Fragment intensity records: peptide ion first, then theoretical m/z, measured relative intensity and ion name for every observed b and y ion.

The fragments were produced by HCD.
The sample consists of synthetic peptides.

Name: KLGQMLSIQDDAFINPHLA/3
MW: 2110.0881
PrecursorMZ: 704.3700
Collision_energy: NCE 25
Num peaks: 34
203.14 49 y2
242.19 45 b2
332.69 76 y6++
340.20 469 y3
379.72 37 b7++
406.23 209 y7++
436.26 30 b8++
437.25 777 y4
441.75 44 y8++
500.29 125 b9++
551.29 769 y5
557.80 139 b10++
558.31 176 b5
615.31 385 b11++
620.80 176 y11++
650.83 441 b12++
664.38 999 y6
671.39 391 b6
677.34 41 y12++
724.37 210 b13++
758.42 392 b7
780.91 79 b14++
811.45 759 y7
837.93 62 b15++
871.51 479 b8
882.48 244 y8
997.51 189 y9
999.57 143 b9
1112.54 340 y10
1114.59 64 b10
1229.62 58 b11
1240.60 55 y11
1300.66 153 b12
1447.72 37 b13

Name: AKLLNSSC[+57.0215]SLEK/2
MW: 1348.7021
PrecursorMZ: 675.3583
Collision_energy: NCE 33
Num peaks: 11
147.11 546 y1
200.14 779 b2
313.22 346 b3
426.31 187 b4
476.27 157 y4
636.30 152 y5
723.33 226 y6
810.37 383 y7
924.41 983 y8
1037.49 999 y9
1150.58 752 y10

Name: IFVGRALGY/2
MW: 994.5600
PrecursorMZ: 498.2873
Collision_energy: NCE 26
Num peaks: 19
182.08 48 y1
239.10 76 y2
261.16 349 b2
322.70 3 b6++
352.19 5 y3
360.23 24 b3
368.21 43 y7++
379.24 6 b7++
407.75 5 b8++
423.22 2 y4
441.75 53 y8++
573.35 7 b5
579.32 10 y5
636.35 296 y6
644.39 27 b6
735.41 999 y7
757.47 92 b7
814.49 51 b8
882.48 254 y8

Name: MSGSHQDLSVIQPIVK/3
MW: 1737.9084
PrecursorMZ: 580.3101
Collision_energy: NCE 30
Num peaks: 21
147.11 381 y1
219.08 141 b2
246.18 173 y2
349.23 112 y6++
372.14 308 b7++
428.68 116 b8++
456.32 999 y4
472.20 163 b9++
500.19 104 b5
584.38 310 y5
688.90 67 y12++
697.46 881 y6
743.28 308 b7
760.93 240 y14++
796.53 302 y7
856.36 165 b8
883.56 517 y8
943.39 306 b9
1042.46 167 b10
1111.67 71 y10
1155.55 70 b11

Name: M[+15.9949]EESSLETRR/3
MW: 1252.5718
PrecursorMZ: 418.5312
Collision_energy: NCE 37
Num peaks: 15
175.12 784 y1
216.64 896 y3++
277.09 51 b2
281.16 187 y4++
331.22 29 y2
337.70 350 y5++
381.22 431 y6++
406.13 22 b3
424.73 999 y7++
432.27 106 y3
489.25 516 y8++
553.78 240 y9++
561.31 89 y4
761.43 24 y6
848.46 30 y7

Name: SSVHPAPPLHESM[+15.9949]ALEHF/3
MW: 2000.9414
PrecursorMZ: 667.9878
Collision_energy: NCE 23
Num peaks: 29
166.09 12 y1
303.15 107 y2
338.67 18 b7++
387.20 17 b8++
411.20 525 b4
432.19 24 y3
508.25 15 b5
512.27 180 b10++
545.27 19 y4
558.74 144 y9++
576.79 162 b11++
579.29 50 b6
616.31 18 y5
620.31 27 b12++
663.81 12 y11++
676.34 15 b7
693.83 25 b13++
712.34 306 y12++
729.35 54 b14++
747.86 46 y13++
763.34 19 y6
785.89 42 b15++
796.38 999 y14++
850.41 295 b16++
864.91 42 y15++
886.48 124 b9
918.94 25 b17++
979.42 108 y8
1116.48 42 y9

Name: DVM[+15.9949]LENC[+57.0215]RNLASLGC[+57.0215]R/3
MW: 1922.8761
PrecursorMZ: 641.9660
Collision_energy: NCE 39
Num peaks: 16
175.12 877 y1
215.10 660 b2
335.15 100 y2
362.14 628 b3
392.17 402 y3
505.26 299 y4
523.78 63 y9++
592.29 925 y5
603.80 232 y10++
660.82 712 y11++
663.32 856 y6
725.34 797 y12++
776.41 249 y7
781.88 999 y13++
855.40 154 y14++
890.45 326 y8

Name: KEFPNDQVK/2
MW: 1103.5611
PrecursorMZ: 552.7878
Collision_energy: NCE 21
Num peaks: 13
147.11 207 y1
246.18 35 y2
258.14 119 b2
374.24 319 y3
405.21 371 b3
424.22 30 y7++
479.74 35 b8++
700.36 693 y6
731.34 399 b6
847.43 917 y7
859.39 120 b7
958.46 352 b8
976.47 999 y8

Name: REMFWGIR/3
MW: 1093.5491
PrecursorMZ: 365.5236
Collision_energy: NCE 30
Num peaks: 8
175.12 471 y1
286.15 398 b2
288.20 119 y2
345.22 999 y3
417.19 543 b3
531.30 464 y4
564.26 424 b4
678.37 62 y5